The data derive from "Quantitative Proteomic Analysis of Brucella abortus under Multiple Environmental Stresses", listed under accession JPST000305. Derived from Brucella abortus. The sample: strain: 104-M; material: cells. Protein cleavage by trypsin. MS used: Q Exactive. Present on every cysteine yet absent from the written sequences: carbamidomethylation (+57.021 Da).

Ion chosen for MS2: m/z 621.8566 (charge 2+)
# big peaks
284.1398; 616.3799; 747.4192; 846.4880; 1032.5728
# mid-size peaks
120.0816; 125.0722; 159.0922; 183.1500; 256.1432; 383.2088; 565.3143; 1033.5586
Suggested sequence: IPWVMGLIGTR
Match confidence: 99%
Molecular formula: C58H95N15O13S; Calculated monoisotopic mass: 1241.6954 Da; Error: +2.6 ppm; Protein match: CydA, cytochrome d ubiquinol oxidase, subunit I (cydA, Q577R6); Taxon: Brucella abortus; Observed mass: 1241.699 Da; Order taken from the database: G6-R11
What each peak is: imm. W = 159.0922; a2 = 183.1500; int. PW-CO = 256.1432; int. PW = 284.1398; int. PWV = 383.2088; y10++ = 565.3143; y6 = 616.3799; y7 = 747.4192; y8 = 846.4880; y9 = 1032.5728